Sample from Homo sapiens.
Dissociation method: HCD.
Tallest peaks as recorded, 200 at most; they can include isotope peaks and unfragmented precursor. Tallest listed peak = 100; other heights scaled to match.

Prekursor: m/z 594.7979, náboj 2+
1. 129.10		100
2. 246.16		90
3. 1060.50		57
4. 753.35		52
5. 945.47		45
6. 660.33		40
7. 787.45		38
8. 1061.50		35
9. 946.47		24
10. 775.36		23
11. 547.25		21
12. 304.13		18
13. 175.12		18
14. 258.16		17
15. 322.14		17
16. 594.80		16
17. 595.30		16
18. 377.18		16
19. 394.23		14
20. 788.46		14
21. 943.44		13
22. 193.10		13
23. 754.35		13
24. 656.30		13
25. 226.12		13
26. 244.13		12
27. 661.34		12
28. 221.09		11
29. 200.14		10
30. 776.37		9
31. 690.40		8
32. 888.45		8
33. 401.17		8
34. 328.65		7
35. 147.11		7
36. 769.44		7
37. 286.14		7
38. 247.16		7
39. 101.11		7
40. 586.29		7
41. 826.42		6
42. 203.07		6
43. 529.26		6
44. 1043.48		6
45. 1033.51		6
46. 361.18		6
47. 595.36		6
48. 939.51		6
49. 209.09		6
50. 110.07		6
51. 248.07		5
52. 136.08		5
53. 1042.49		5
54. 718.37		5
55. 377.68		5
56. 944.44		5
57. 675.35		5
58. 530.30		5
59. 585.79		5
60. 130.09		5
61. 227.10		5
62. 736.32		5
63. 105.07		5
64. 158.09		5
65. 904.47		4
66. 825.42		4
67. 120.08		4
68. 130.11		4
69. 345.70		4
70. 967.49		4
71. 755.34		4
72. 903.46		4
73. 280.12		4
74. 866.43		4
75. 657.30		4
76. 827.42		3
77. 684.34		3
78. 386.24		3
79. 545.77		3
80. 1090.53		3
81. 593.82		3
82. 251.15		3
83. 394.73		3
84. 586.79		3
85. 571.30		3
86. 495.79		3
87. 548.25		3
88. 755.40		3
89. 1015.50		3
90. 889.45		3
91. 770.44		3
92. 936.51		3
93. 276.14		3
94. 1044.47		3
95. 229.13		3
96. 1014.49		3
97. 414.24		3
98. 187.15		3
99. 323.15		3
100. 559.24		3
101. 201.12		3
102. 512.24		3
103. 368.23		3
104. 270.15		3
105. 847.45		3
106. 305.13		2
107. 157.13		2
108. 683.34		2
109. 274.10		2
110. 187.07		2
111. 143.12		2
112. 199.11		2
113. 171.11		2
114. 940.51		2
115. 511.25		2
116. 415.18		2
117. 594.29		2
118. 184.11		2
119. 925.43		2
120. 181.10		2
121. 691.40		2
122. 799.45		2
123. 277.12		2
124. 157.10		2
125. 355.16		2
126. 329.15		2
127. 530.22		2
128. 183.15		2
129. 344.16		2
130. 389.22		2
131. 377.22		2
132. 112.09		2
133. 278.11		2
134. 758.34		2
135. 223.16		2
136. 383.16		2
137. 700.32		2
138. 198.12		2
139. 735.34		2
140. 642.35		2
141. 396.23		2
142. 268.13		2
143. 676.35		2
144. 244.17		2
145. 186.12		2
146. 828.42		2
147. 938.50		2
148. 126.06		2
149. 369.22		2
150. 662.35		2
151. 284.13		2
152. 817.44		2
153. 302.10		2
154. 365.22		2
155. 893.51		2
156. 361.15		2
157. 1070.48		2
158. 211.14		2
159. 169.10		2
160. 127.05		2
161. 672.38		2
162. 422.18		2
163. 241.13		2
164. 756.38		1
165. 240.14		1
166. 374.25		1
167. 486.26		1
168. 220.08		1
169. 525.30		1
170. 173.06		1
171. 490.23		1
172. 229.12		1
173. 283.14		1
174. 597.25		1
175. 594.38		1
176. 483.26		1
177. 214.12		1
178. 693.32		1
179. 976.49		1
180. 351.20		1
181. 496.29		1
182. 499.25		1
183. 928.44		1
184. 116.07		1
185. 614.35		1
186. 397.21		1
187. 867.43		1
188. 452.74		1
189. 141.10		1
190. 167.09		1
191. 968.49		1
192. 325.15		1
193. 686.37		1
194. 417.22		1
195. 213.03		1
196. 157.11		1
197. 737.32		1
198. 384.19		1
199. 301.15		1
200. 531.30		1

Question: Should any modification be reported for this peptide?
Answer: Yes, modified as follows: deamidation on N2.

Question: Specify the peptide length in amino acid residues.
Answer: 11 residues in total.

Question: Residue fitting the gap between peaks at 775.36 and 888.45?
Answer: Gap of 113.09 observed, consistent with residue mass 113.08 for leucine or isoleucine (L/I).

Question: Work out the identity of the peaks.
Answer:
| m/z | ion |
|---|---|
| 175.12 | y1 +R |
| 246.16 | y2 +A |
| 361.18 | y3 +D |
| 490.23 | y4 +E |
| 547.25 | y5 +G |
| 660.33 | y6 +L |
| 775.36 | y7 +D |
| 888.45 | y8 +L |
| 945.47 | y9 +G |
| 1060.50 | y10 +N(deam) |
| 244.13 | b2 +KN(deam) |
| 301.15 | b3 +G |
| 414.24 | b4 +L |
| 529.26 | b5 +D |
| 642.35 | b6 +L |
| 943.44 | b9 +GED |
| 157.11 | y1-H2O |
| 158.09 | y1-NH3 |
| 229.13 | y2-NH3 |
| 344.16 | y3-NH3 |
| 530.22 | y5-NH3 |
| 758.34 | y7-NH3 |
| 928.44 | y9-NH3 |
| 1042.49 | y10-H2O |
| 1043.48 | y10-NH3 |
| 226.12 | b2-H2O |
| 227.10 | b2-NH3 |
| 283.14 | b3-H2O |
| 284.13 | b3-NH3 |
| 396.23 | b4-H2O |
| 397.21 | b4-NH3 |
| 511.25 | b5-H2O |
| 512.24 | b5-NH3 |
| 925.43 | b9-H2O |
| 101.11 | a1 |
| 386.24 | a4 |
| 614.35 | a6 |
| 585.79 | parent-H2O^2+ |
| 586.29 | parent-NH3^2+ |
| 594.80 | parent^2+ |
| 143.12 | internal-GL-CO |
| 171.11 | internal-GL |
| 173.06 | internal-N(deam)G |
| 187.07 | internal-GE |
| 201.12 | internal-LD-CO |
| 229.12 | internal-LD |
| 286.14 | internal-N(deam)GL |
| 302.10 | internal-GED |
| 401.17 | internal-N(deam)GLD |
| 415.18 | internal-DLGE |
| 112.09 | imm(R-NH3) |
| 247.16 | y2 iso1 |
| 548.25 | y5 iso1 |
| 586.79 | parent-NH3^2+ iso1 |
| 595.30 | parent^2+ iso1 |
| 661.34 | y6 iso1 |
| 662.35 | y6 iso2 |
| 776.37 | y7 iso1 |
| 889.45 | y8 iso1 |
| 944.44 | b9 iso1 |
| 946.47 | y9 iso1 |
| 1044.47 | y10-NH3 iso1 |
| 1061.50 | y10 iso1 |

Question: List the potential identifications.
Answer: KN(deam)GLDLGEDAR - confident

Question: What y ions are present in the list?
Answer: y1, y2, y3, y4, y5, y6, y7, y8, y9 and y10.

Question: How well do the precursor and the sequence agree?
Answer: The m/z calculates to 594.7964, so the error is +2.5 ppm.

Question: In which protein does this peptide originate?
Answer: Myosin-binding protein C, cardiac-type (MYBPC3, Q14896), residues 1216 to 1226.